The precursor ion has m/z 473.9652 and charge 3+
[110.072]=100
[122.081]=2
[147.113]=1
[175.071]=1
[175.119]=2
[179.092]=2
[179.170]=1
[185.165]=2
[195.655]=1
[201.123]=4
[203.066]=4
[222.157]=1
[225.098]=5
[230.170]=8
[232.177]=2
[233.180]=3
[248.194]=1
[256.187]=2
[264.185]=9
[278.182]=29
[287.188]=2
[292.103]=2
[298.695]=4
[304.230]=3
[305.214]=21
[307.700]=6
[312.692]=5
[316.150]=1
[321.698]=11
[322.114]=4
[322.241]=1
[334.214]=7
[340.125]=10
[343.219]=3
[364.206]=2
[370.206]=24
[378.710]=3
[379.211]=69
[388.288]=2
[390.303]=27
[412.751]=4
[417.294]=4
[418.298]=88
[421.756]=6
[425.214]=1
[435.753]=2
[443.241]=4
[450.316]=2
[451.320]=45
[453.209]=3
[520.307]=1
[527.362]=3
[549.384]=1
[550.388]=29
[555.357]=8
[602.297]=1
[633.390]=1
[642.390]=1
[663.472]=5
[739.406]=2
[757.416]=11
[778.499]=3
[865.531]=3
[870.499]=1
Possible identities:
* [TMTpro]-IHSDIVK[TMTpro] [99%]
Precursor error: -0.3 ppm | Explained intensity: 83% | Cleavages seen: 6 of 6 | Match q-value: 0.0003 | Organism: Homo sapiens
What each peak is: y1 = 451.320, y2 = 550.388, y3 = 663.472, y4 = 778.499, y5 = 865.531, b1 = 418.298, b2 = 555.357, b2^2+ = 278.182, b3 = 642.390, b3^2+ = 321.698, b4 = 757.416, b4^2+ = 379.211, b5 = 870.499, b5^2+ = 435.753, b3-H2O^2+ = 312.692, b4-H2O = 739.406, b4-H2O^2+ = 370.206, a1 = 390.303, a2 = 527.362, internal SD-CO = 175.071, internal SD = 203.066, internal HS = 225.098, internal SDI = 316.150, internal HSD-H2O = 322.114, internal HSD = 340.125, internal HSDI = 453.209, Imm-H = 110.072, tag ion = 305.214

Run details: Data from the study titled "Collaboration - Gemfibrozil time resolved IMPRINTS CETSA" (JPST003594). The material is from Homo sapiens. PC3 cells treated with gemfibrozil or DMSO, heat-challenged at several temperatures, soluble proteins digested, TMT16 labelled and pooled per temperature, fractionated offline, analysed on a Q Exactive. Experimental condition: strain: PC3; fraction: 12. Digestion was done with trypsin. Spectra from Q Exactive, fragmentation method HCD.